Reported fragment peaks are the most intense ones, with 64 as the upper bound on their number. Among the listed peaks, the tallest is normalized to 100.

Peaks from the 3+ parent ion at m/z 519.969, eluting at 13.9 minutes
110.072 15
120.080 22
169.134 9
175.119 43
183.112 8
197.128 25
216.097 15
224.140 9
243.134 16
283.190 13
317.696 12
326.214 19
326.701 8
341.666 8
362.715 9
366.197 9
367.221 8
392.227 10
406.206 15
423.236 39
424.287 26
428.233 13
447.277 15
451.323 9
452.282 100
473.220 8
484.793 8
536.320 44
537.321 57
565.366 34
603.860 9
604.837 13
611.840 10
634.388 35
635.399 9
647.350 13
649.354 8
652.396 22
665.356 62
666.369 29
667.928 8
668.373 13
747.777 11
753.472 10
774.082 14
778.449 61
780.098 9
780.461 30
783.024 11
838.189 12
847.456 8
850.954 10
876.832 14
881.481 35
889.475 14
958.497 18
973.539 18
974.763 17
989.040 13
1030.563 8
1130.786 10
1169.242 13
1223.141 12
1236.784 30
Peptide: [TMTpro]-FLSQLEITFR
Estimated confidence: almost certain
Lower-ranked matches: none found
Modified residues: a TMTpro tag on the N-terminus | Molecular formula: C67[13C]7H117N15[15N]2O19 | Monoisotopic mass: 1556.8887 Da | From protein: ATP-binding cassette sub-family E member 1 (ABCE1, P61221) | Position in protein: 558-567 | Species: Homo sapiens | Neutral mass: 1556.885 Da
Annotated peaks: 175.119 (y1), 423.236 (y3), 536.320 (y4), 665.356 (y5), 778.449 (y6), 452.282 (b1), 565.366 (b2), 652.396 (b3), 780.461 (b4), 406.206 (y3-NH3), 647.350 (y5-H2O), 889.475 (y7-NH3), 634.388 (b3-H2O), 424.287 (a1), 216.097 (internal-SQ), 243.134 (internal-LE), 120.080 (immonium F)

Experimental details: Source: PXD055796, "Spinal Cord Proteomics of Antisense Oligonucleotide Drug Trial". Taxon: Homo sapiens. Recorded for this sample: run type: fraction series; material: spinal cord tissue; extract: high-pH reversed-phase peptide fraction; fraction: 25. Cleavage enzyme: trypsin. Precursors were fragmented using HCD; instrument: Orbitrap Astral.